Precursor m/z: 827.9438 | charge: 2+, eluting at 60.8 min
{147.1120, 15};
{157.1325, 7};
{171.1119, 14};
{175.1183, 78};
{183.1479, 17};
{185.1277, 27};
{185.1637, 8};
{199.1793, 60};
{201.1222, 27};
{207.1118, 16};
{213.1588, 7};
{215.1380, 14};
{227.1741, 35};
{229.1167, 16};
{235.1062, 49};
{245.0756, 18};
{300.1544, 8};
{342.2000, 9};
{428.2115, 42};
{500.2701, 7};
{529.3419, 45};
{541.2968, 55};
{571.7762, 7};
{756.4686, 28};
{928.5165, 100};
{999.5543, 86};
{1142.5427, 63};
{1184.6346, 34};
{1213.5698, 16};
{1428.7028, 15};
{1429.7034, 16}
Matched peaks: 157.1325 -> int(AL-CO), 171.1119 -> int(IG), 175.1183 -> y1, 185.1277 -> int(AL), 199.1793 -> a2, 201.1222 -> int(LD-CO), 227.1741 -> b2, 229.1167 -> int(LD), 245.0756 -> int(DE), 342.2000 -> b3, 529.3419 -> y5, 756.4686 -> y7, 928.5165 -> y9, 999.5543 -> y10, 1184.6346 -> y12, 1428.7028 -> y14, 1429.7034 -> y14 isotope
Hits:
- LLDEGQAGDNIGALLR (confidence 99%)
Formula: C70H119N21O25
Theoretical neutral mass: 1653.8686 Da
Intensity explained: 66%
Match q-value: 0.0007
Stretches of unproven order: G5-Q6, G8-D9, N10-I11, G12-L15

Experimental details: Proteolysis: trypsin. Tandem mass spectra were obtained on Q Exactive HF.